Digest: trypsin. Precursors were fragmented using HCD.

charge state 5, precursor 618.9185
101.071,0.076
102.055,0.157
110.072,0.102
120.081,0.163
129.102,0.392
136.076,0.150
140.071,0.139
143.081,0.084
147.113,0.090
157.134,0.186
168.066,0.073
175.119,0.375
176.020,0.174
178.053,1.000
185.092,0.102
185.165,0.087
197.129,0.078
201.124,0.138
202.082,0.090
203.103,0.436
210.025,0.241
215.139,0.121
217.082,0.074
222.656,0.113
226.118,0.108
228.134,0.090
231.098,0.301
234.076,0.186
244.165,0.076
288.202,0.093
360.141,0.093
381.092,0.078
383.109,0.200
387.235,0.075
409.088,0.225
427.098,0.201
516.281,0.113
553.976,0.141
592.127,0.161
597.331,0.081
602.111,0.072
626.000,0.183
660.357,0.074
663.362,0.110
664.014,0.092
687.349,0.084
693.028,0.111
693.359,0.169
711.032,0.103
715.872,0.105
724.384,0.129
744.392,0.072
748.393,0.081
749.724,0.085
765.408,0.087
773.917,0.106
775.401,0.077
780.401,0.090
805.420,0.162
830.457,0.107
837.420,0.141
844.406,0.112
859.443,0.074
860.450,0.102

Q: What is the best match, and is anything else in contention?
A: {"TEELNKEVASNSELVQSSRSEVTELRR": "secure"}

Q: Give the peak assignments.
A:
| m/z | ion |
|---|---|
| 101.071 | imm. Q |
| 102.055 | imm. E |
| 175.119 | y(1) |
| 203.103 | a(2) |
| 222.656 | y(3)²⁺ |
| 231.098 | b(2) |
| 360.141 | b(3) |
| 387.235 | y(6)²⁺ |
| 516.281 | y(13)³⁺ |
| 553.976 | y(14)³⁺ |
| 626.000 | y(16)³⁺ |
| 660.357 | y(11)²⁺ |
| 664.014 | y(17)³⁺ |
| 693.028 | y(18)³⁺ |
| 693.359 | y(18)³⁺+i |
| 715.872 | y(12)-NH3²⁺ |
| 724.384 | y(12)²⁺ |
| 749.724 | y(20)³⁺ |
| 765.408 | y(13)-NH3²⁺ |
| 773.917 | y(13)²⁺ |
| 830.457 | y(14)²⁺ |
| 844.406 | b(7) |